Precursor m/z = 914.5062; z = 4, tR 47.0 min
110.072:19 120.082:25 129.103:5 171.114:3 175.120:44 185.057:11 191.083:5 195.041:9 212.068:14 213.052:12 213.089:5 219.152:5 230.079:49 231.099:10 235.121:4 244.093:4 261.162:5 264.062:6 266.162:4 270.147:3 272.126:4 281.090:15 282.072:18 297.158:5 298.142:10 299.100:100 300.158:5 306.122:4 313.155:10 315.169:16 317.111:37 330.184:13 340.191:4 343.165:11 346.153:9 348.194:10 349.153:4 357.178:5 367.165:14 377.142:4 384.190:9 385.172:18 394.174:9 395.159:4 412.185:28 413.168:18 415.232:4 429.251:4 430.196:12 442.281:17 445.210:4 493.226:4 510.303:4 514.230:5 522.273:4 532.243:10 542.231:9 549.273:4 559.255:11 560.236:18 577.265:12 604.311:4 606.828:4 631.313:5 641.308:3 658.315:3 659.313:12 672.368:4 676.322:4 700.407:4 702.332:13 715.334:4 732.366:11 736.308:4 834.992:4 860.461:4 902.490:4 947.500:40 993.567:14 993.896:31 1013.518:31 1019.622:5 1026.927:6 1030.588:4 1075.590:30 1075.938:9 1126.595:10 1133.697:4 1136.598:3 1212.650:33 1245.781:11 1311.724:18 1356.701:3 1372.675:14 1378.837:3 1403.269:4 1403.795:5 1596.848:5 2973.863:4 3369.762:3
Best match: DNSLFVPTPVQRGALVLIHGEVVHKSKQNLSDR at M+1
Confidence in the match: fairly high
Other candidates: nothing close
Modified residues: none
Chemical formula: C161H265N49O48
Bonds covered: 14 of 32
Precursor neutral mass: 3653.996 Da (M+1 peak)
Residues the ladder does not order: D1-N2, P7-H19, G20-V22, N29-D32
Matched peaks: imm. H at 110.07 | imm. F at 120.08 | y1 at 175.12 | b2-H2O at 212.07 | b2-NH3 at 213.05 | b2 at 230.08 | int LF at 261.16 | int HK at 266.16 | int NSL-H2O at 297.16 | b3-H2O at 299.10 | int NSL at 315.17 | b3 at 317.11 | int SLF-H2O at 330.18 | int SLF at 348.19 | b4-H2O at 412.19 | b4-NH3 at 413.17 | b4 at 430.20 | a5 at 549.27 | b5-H2O at 559.26 | b5-NH3 at 560.24 | b5 at 577.27 | y5 at 604.31 | y10²⁺ at 606.83 | b6-H2O at 658.32 | b6-NH3 at 659.31 | y6-NH3 at 715.33 | y6 at 732.37 | y7 at 860.46 | y8 at 947.50 | y27³⁺ at 993.57 | y27³⁺ 13C at 993.90 | y9 at 1075.59 | y10 at 1212.65 | y11 at 1311.72 | y14 at 1596.85

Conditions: Biological source: Homo sapiens. Protease: trypsin. Fragmentation was done with HCD.